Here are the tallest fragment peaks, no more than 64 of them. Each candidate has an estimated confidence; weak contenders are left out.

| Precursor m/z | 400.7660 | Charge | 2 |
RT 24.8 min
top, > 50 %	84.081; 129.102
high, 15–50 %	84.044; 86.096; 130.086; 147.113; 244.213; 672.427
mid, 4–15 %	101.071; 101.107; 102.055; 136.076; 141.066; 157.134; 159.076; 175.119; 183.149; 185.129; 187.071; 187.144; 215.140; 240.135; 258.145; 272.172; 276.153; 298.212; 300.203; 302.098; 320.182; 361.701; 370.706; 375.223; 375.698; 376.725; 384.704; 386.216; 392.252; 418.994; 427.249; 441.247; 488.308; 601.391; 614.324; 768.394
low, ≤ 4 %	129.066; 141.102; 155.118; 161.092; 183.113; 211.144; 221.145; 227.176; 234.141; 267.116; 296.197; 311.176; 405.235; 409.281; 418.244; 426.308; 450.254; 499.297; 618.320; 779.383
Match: KALIVEK (0.99)
Calculated mass: 799.5167 Da
Backbone bonds with an ion: 6 of 6
Matched peaks: 84.04 -> Imm-E-H2O | 84.08 -> Imm-K-NH3 | 86.10 -> Imm-L/I | 101.11 -> a1 | 102.06 -> Imm-E | 129.10 -> y1-H2O | 130.09 -> y1-NH3 | 147.11 -> y1 | 183.11 -> b2-NH3 | 258.15 -> y2-H2O | 276.15 -> y2 | 296.20 -> b3-NH3 | 298.21 -> int ALI | 375.22 -> y3 | 392.25 -> parent-NH3^2 | 409.28 -> b4-NH3 | 426.31 -> b4 | 488.31 -> y4 | 601.39 -> y5 | 672.43 -> y6

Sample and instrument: The sample was prepared from Entamoeba histolytica HM-1:IMSS. Sample details: strain: HM-1:IMSS; material: trophozoites; genotype: empty vector (pEhEx-HA mock); treatment: DSP crosslinking; medium: BIS medium; extract: anti-HA co-immunoprecipitation eluate. Proteins were subjected to digestion with trypsin. The peptides were measured on Orbitrap Fusion Lumos.